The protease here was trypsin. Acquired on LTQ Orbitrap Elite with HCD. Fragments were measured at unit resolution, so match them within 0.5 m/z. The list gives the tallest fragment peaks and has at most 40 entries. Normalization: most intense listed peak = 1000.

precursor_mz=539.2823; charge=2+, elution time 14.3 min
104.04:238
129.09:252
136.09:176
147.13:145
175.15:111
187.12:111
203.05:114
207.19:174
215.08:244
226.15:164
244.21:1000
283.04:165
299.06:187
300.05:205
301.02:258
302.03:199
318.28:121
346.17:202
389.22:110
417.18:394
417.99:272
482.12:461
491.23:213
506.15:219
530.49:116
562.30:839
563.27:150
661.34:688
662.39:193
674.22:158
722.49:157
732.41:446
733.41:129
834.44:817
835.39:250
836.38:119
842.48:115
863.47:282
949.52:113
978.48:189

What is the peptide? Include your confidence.
KLFNTDDPK
Conf.: confident, 99%
Lower-ranked matches: none in contention

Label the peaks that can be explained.
y1-H2O (129.09), y1 (147.13), y2-H2O (226.15), y2 (244.21), b3 (389.22), parent-H2O++ (530.49), b7 (834.44), b7 isotope (835.39), y8 (949.52)